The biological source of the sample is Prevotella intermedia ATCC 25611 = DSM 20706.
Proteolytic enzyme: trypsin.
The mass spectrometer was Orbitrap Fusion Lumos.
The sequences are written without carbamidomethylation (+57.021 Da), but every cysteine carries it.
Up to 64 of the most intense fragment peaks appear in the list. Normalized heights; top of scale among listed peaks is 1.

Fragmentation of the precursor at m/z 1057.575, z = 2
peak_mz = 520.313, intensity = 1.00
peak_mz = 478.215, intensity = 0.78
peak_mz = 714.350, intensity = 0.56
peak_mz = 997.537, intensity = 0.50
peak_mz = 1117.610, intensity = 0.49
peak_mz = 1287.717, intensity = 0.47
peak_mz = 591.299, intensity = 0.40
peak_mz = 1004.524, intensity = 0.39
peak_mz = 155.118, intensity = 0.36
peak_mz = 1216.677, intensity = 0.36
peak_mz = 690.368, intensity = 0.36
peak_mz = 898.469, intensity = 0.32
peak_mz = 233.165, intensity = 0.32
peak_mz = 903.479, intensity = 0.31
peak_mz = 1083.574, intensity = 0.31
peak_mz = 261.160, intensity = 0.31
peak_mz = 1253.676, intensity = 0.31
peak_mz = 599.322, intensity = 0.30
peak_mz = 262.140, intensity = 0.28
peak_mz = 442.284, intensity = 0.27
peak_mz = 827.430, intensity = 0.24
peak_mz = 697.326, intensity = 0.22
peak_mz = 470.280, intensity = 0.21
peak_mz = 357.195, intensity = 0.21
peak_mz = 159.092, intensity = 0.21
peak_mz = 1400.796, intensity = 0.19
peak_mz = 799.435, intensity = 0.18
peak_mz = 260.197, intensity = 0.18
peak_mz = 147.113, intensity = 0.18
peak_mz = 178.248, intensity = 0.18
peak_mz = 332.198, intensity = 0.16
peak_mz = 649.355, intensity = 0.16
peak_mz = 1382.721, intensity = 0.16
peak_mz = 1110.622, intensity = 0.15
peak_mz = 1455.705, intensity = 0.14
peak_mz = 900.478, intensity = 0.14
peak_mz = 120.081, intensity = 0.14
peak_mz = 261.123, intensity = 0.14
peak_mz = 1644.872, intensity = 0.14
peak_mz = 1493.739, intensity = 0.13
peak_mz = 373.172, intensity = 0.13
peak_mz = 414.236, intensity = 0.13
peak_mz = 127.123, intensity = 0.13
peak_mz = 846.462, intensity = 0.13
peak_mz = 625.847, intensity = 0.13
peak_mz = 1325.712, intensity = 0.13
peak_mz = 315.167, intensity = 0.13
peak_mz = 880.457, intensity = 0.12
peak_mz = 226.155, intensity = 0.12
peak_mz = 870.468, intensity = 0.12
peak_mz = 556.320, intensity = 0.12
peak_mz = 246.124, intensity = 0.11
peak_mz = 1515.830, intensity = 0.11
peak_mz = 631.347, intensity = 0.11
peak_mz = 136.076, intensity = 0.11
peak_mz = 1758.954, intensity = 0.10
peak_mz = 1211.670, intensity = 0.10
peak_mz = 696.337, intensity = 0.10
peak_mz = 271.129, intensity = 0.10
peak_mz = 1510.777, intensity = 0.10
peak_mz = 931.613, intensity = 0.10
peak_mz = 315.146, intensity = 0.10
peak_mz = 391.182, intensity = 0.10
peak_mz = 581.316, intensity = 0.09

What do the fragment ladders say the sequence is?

The precursor appears at m/z 1057.575 with charge 2+; its neutral mass is 2113.135 Da.

We read the y series from the C-terminus, starting from water plus a proton (19.018):
y1 147.113: +128.095 = K
y2 262.140: +115.027 = D
y3 391.182: +129.042 = E
y4 478.215: +87.033 = S
y5 591.299: +113.084 = L/I
y6 690.368: +99.069 = V
y? 846.462: +156.094 = a mass that would fit R, or G + V
y? 903.479: +57.017 = G
y? 1004.524: +101.045 = T
y? 1117.610: +113.086 = L/I
y? 1216.677: +99.067 = V
y? 1287.717: +71.040 = A
y? 1400.796: +113.079 = L/I
y? 1515.830: +115.034 = D
y? 1644.872: +129.042 = E
Delta (MH+ - last y): 469.27 = residues not identified by this step

From a start of one proton (1.007), the b ions read from the N-terminal end:
b1 155.118: +154.111 = K with the terminal +26.02
b2 226.155: +71.037 = A
b3 357.195: +131.040 = M
b4 470.280: +113.085 = L/I
b5 599.322: +129.042 = E
b6 714.350: +115.028 = D
b7 827.430: +113.080 = L/I
b8 898.469: +71.039 = A
b9 997.537: +99.068 = V
b10 1110.622: +113.085 = L/I
b11 1211.670: +101.048 = T
b? 1325.712: +114.042 = a gap consistent with N, or G + G

Between the cleavages of b 1325.712 and y 846.462, by the precursor mass: 57.02 = G
Between the cleavages of b 1325.712 and y 690.368, by the precursor mass: 99.07 = V

Match = (+26)-KAMLEDIAVLTGGVVISEDK, mass (calc.) = 2113.134 Da. Caveat: nothing in these steps tells L from I.

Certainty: 90%
Peak identities: 147.113 [y1], 262.140 [y2], 391.182 [y3], 478.215 [y4], 591.299 [y5], 690.368 [y6], 846.462 [y8], 903.479 [y9], 1004.524 [y10], 1117.610 [y11], 1216.677 [y12], 1287.717 [y13], 1400.796 [y14], 1515.830 [y15], 1644.872 [y16], 155.118 [b1], 226.155 [b2], 357.195 [b3], 470.280 [b4], 599.322 [b5], 714.350 [b6], 827.430 [b7], 898.469 [b8], 997.537 [b9], 1110.622 [b10], 1211.670 [b11], 1325.712 [b13], 373.172 [y3-H2O], 870.468 [y17-H2O^2], 581.316 [b5-H2O], 696.337 [b6-H2O], 697.326 [b6-NH3], 880.457 [b8-H2O], 625.847 [b12-H2O^2], 127.123 [a1], 442.284 [a4], 799.435 [a7], 315.167 [internal-TGGV]